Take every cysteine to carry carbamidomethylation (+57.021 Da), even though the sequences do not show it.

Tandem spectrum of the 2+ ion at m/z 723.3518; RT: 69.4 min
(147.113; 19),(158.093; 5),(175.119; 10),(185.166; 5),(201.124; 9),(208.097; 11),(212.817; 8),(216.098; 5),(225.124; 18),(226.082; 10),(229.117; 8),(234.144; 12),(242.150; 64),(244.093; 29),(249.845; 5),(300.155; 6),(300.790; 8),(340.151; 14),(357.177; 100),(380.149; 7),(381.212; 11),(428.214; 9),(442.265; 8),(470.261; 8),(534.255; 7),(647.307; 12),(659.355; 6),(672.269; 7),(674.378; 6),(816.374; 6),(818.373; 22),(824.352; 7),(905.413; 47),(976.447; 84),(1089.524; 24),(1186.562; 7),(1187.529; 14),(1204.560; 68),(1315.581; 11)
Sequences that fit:
- LQDIASGNHEFSK 0.99
Calculated mass: 1444.6947 Da; Error: -3.9 ppm; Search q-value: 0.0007; Source protein: NADH-ubiquinone oxidoreductase 75 kDa subunit, mitochondrial (Ndufs1, Q66HF1); Position in protein: 452-464; Termini: one end was not made by the enzyme; Order not shown by the fragments: L1-Q2, G7-N8, H9-E10
Ion assignments:
357.177 → b3
976.447 → y9
1204.560 → y11
242.150 → b2
905.413 → y8
244.093 → internal QD
1089.524 → y10
818.373 → y7
147.113 → y1
225.124 → b2-17
340.151 → b3-17
1187.529 → y11-17
234.144 → y2
647.307 → y5
381.212 → y3
1315.581 → y12-17
428.214 → internal QDIA
201.124 → internal DI-28
229.117 → internal DI
470.261 → b4
442.265 → a4
300.155 → internal DIA
216.098 → internal ASG

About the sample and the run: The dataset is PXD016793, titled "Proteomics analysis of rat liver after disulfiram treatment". Taxon: Rattus norvegicus. Sample conditions: strain: Sprague-Dawley; material: liver; treatment: none (standard diet alone); dose: 0 mg/kg body weight; medium: standard diet; time: 12 weeks. Protein cleavage by trypsin. Precursors were fragmented using HCD; instrument: Q Exactive.